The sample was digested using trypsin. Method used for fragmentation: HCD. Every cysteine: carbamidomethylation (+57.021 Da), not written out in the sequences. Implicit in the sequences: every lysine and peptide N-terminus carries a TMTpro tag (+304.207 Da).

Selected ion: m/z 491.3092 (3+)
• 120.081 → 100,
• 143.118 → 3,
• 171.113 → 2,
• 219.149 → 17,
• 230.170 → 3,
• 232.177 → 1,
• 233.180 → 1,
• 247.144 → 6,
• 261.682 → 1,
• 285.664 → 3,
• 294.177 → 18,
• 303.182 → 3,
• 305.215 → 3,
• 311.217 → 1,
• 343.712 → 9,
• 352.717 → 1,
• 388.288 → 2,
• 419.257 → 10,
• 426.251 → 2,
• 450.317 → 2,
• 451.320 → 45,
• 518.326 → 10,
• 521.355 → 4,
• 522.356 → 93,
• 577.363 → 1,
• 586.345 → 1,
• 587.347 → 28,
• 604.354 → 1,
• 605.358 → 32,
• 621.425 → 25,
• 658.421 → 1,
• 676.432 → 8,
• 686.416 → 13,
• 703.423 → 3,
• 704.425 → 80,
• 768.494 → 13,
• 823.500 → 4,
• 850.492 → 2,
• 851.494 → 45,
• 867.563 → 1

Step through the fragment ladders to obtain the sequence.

The precursor, m/z 491.3092 with charge state 3+, has neutral mass 1470.906 Da.

The y series goes from the C-terminus, and its starting value is water plus a proton (19.018):
y1 451.320: +432.302 = K(+304.21)
y2 522.356: +71.036 = A
y3 621.425: +99.069 = V
y4 768.494: +147.069 = F
y5 867.563: +99.069 = V
Whole peptide (MH+) minus the last y ion: 604.35 = unidentified residues

b fragments, read from the N-terminus, starting with one proton (1.007):
b1 419.257: +418.250 = N with the terminal +304.21
b2 518.326: +99.069 = V
b3 605.358: +87.032 = S
b4 704.425: +99.067 = V
b5 851.494: +147.069 = F
Last b ion to whole peptide (MH+, less water): 602.41 = unidentified residues

Result: NVSVFVAK, 1470.906 Da (calculated).

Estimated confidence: 99%
Peak identities: imm(F) at 120.081, int(VA-CO) at 143.118, int(VA) at 171.113, int(VF-CO) at 219.149, int(VF) at 247.144, y2^2+ at 261.682, cleaved tag at 305.215, y3^2+ at 311.217, b1 at 419.257, y1 at 451.320, b2 at 518.326, y2 at 522.356, a3 at 577.363, b3-H2O at 587.347, b3 at 605.358, y3 at 621.425, a4 at 676.432, b4-H2O at 686.416, b4 at 704.425, y4 at 768.494, a5 at 823.500, b5 at 851.494, y5 at 867.563